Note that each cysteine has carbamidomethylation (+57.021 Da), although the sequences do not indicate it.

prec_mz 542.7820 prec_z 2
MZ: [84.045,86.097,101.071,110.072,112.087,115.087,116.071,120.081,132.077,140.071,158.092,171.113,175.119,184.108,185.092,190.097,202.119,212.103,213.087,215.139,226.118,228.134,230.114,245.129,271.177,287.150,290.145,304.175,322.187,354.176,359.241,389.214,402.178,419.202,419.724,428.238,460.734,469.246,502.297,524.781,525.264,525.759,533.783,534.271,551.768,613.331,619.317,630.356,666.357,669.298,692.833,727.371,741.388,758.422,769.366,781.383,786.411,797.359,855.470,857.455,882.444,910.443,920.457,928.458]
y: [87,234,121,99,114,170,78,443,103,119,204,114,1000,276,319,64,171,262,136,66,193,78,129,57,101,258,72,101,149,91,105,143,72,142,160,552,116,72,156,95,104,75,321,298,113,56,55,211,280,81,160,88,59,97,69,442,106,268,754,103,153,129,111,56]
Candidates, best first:
#1 FRDYSQLR [99%]
Formula: C48H73N15O14 | Precursor mass error: +3.0 ppm | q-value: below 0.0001 | From protein: Zinc metalloendopeptidase (FRAAL4107, Q0RIC1) | Position in protein: 425-432 | Observed mass: 1083.549 Da | Residues whose order the peaks leave open: Y4-S5
Fragment assignments: y1 175.12, F immonium 120.08, y6 781.38, prec-NH3^2 534.27, y5 666.36, b6 797.36, b2-NH3 287.15, L/I immonium 86.10, y1-NH3 158.09, a7 882.44, b3 419.20, b7 910.44, Q immonium 101.07, y7-NH3^2 460.73, R-NH3 immonium 112.09, y7-NH3 920.46, b2 304.18, y2-NH3 271.18, Q-NH3 immonium 84.05, b5 669.30, b3-NH3 402.18, y7^2 469.25, a6 769.37

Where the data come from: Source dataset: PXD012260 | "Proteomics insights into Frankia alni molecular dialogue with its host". The material is from Frankia alni ACN14a. The sample: strain: ACN14a. Cleavage enzyme: trypsin. Acquired on Q Exactive.